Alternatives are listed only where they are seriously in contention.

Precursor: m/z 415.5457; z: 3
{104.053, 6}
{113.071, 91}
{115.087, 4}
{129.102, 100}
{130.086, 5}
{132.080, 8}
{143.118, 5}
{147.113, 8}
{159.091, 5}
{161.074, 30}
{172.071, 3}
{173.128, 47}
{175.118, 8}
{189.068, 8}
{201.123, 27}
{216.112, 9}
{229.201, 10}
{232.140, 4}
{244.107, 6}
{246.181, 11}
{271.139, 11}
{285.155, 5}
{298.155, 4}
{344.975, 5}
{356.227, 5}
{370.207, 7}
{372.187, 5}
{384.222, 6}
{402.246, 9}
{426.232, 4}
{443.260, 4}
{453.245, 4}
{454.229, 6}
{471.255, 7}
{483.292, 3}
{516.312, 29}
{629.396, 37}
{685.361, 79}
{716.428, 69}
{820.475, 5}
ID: GMGWKPGEGIGR
Confidence: very likely
Formula: C54H85N17O15S; Calculated mass: 1243.6132 Da; Matched intensity: 22%; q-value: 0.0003; Protein's organism: Homo sapiens; Neutral mass: 1243.615 Da
Fragment matches:
* 104.053 = imm. M
* 159.091 = imm. W
* 161.074 = a2
* 175.118 = y1
* 189.068 = b2
* 232.140 = y2
* 402.246 = y4
* 454.229 = internal PGEGI
* 685.361 = y7

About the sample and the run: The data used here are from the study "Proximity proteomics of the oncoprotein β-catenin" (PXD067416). Species: Homo sapiens. Experimental condition: strain: HEK293T; material: cells, streptavidin pull-down of biotinylated proteins; treatment: biotin; dose: 500 µM biotin; time: 3 h biotin labelling; medium: DMEM with 10% fetal bovine serum. Proteolysis: trypsin. Fragmentation: HCD; instrument: LTQ Orbitrap Velos.